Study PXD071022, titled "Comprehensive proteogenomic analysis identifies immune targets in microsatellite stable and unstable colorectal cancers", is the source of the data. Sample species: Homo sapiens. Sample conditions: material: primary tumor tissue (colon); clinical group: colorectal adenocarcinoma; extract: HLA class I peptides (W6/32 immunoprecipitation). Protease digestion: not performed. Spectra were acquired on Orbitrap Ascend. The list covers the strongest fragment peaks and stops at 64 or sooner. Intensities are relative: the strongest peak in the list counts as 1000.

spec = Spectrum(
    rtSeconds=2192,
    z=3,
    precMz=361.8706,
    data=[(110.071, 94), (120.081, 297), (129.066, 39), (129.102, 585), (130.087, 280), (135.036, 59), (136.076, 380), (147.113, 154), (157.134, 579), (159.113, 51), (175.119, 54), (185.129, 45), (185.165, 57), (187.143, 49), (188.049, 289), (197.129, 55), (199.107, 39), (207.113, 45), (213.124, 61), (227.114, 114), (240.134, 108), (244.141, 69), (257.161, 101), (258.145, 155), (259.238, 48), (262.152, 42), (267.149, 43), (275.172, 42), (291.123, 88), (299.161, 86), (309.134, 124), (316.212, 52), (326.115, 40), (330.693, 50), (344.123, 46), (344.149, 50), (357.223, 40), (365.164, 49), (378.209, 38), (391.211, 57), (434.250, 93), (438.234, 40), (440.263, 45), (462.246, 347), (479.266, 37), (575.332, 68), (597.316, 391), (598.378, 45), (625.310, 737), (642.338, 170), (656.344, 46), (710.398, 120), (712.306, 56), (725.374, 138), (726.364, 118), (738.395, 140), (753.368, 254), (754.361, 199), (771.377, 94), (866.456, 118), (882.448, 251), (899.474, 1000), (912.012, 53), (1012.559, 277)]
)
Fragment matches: 147.113 is y(1) +K, 275.172 is y(2) +Q, 438.234 is y(3) +Y, 656.344 is y(5) +FA, 899.474 is y(7) +SR, 1012.559 is y(8) +I, 185.129 is b(2) +AI, 575.332 is b(5) +SRF, 129.102 is y(1)-18, 130.087 is y(1)-17, 257.161 is y(2)-18, 258.145 is y(2)-17, 882.448 is y(7)-17, 157.134 is a(2), 357.223 is int(ISR), 391.211 is int(SRF), 462.246 is int(SRFA), 120.081 is imm. F, 136.076 is imm. Y
Top candidate: AISRFAYQK - 99%
Cleavages seen: 7 of 8
Source protein: Translation initiation factor eIF2B subunit delta (EIF2B4, Q9UI10)
Species: Homo sapiens
Observed mass: 1082.590 Da
Residues whose order the peaks leave open: S3-R4